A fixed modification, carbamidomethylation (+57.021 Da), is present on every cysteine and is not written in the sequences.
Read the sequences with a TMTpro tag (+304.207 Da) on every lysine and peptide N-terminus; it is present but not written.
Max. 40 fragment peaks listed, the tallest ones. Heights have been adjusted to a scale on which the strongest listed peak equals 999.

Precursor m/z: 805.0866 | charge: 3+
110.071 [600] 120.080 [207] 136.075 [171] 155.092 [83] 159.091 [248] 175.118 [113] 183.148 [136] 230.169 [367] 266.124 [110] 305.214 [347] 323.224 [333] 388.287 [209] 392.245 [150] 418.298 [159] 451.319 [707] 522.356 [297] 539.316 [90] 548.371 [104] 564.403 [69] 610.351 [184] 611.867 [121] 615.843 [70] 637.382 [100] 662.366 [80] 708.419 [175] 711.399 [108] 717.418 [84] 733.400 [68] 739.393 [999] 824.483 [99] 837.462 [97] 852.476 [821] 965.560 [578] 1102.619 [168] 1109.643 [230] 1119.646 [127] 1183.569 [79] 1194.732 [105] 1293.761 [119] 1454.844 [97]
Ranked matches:
#1 SFAELLHQCWEADAK, probability 99%
Modified residues: only the fixed ones | Formula: C96[13C]14H167N23[15N]4O31S | Monoisotopic mass: 2412.2393 Da | Cleavages seen: 13 of 14 | Source protein: Mitogen-activated protein kinase kinase kinase 20 (Map3k20, Q9ESL4) | Protein positions: 234-248 | Organism: Mus musculus | Measured neutral mass: 2412.238 Da | Residues the ladder does not order: C9-W10
Peak identities: 451.319: y1; 522.356: y2; 637.382: y3; 708.419: y4; 837.462: y5; 1183.569: y7; 392.245: b1; 539.316: b2; 610.351: b3; 739.393: b4; 852.476: b5; 965.560: b6; 1102.619: b7; 615.843: b8^2; 711.399: a4; 824.483: a5; 266.124: int(HQ); 110.071: imm H; 120.080: imm F; 159.091: imm W; 305.214: whole tag

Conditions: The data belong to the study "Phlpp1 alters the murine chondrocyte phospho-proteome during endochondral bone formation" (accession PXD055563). The sample derives from Mus musculus. The sample: material: chondrocytes; extract: total protein (unenriched); fraction: 10. The proteins had been digested by trypsin. Instrument of acquisition: Orbitrap Fusion Lumos.